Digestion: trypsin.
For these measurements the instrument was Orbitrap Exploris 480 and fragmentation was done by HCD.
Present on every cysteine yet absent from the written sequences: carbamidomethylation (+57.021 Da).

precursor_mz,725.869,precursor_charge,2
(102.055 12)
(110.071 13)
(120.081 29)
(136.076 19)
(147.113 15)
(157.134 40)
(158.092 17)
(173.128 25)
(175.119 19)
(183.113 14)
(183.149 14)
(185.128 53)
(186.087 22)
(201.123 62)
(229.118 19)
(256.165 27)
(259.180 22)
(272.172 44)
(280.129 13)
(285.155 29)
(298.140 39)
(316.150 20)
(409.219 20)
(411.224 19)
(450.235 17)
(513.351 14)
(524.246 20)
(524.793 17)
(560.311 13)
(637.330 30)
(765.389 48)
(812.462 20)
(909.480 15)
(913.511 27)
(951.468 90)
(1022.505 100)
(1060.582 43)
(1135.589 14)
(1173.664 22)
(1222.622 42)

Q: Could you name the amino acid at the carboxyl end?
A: The residue is arginine (R).

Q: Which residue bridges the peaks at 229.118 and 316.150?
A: Subtraction gives 87.032, which matches the residue mass of serine (S) (87.032).

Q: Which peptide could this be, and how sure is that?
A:
- EVSIAWQIDAYR [firm, 99%]

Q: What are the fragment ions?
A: 1022.505 y(8); 951.468 y(7); 201.123 a(2); 185.128 int IA; 765.389 y(6); 1222.622 y(10); 157.134 int IA-CO; 298.140 b(3)-H2O; 637.330 y(5); 316.150 b(3); 409.219 y(3); 524.246 y(4); 411.224 b(4)-H2O; 175.119 y(1); 136.076 imm. Y; 229.118 b(2); 158.092 y(1)-NH3; 909.480 b(8)-H2O; 1135.589 y(9); 102.055 a(1)

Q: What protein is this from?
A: GuaB3 family IMP dehydrogenase-related protein (FRZ02_25025, A0ABY3GSM4, Streptomyces albidoflavus), residues 34 to 45 (not unique: other genes encoding it, 2).